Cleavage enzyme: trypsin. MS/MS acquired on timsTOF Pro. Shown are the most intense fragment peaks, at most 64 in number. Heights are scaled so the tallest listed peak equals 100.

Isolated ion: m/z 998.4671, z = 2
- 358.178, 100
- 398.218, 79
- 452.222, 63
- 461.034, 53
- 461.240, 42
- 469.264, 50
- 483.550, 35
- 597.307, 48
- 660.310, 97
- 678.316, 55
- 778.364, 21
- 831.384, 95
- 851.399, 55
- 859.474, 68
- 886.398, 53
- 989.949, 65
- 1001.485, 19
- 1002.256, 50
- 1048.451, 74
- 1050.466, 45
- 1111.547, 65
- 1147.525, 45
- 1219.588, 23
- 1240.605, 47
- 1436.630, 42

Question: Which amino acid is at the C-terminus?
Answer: Lysine, i.e. K.

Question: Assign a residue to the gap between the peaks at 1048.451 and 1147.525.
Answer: The separation is 99.074, consistent with valine (V) at residue mass 99.068.

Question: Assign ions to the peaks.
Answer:
y3 +HNK: 398.218
y5 +QA: 597.307
y8 +YQC(cam): 1048.451
y9 +V: 1147.525
y11++ +TA: 660.310
b4: 461.240
b7 +TDT: 778.364
b10 +AVY: 1111.547
y4-NH3: 452.222
b8-H2O: 831.384
parent-NH3++: 989.949

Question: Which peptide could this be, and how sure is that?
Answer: DVVFTDTAVYQC(cam)QAHNK (0.99)